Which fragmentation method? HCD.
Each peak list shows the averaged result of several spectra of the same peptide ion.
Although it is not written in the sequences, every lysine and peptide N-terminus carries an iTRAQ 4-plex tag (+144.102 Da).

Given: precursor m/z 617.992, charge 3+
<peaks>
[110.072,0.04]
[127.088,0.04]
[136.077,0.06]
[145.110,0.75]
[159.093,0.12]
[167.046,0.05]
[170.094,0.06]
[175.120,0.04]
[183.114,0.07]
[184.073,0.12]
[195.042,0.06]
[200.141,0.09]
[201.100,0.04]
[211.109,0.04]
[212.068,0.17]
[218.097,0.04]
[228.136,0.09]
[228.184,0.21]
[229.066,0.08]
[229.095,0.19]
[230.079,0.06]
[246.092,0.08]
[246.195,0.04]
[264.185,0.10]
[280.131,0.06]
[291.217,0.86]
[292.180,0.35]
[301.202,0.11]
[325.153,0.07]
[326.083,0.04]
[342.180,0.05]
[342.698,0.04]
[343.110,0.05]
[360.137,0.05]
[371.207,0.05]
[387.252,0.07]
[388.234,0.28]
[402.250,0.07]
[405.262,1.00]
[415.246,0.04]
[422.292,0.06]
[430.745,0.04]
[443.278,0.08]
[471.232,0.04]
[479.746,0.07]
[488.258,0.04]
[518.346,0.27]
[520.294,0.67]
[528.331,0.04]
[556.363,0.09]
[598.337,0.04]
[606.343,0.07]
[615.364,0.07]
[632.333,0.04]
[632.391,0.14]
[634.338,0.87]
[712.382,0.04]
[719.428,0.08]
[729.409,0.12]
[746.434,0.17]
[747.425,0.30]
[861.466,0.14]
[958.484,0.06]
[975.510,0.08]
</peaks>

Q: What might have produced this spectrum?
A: FLDNLNNMNNLNK
Conf.: secure
Could also be: -

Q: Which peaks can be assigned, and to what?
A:
b2	405.262
b4	634.338
y1	291.217
whole tag	145.110
b3	520.294
b1	292.180
b5	747.425
y2-NH3	388.234
y3	518.346
NN internal	229.095
y5	746.434
y4	632.391
b6	861.466
b5-H2O	729.409
a1	264.185
NL-CO internal	200.141
NL internal	228.136
a5	719.428
b7	975.510
NM internal	246.092
a4	606.343
y4-NH3	615.364
b2-H2O	387.252
b7-NH3	958.484
DN internal	230.079
NLN internal	342.180
NNM internal	360.137
NM-CO internal	218.097
NN-CO internal	201.100

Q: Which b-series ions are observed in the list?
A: b1, b2, b3, b4, b5, b6 and b7.

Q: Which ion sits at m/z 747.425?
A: The peak at m/z 747.425 is the ion b5, which here means the first 5 residues (FLDNL), charge 1+.

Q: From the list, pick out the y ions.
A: y1, y3, y4 and y5.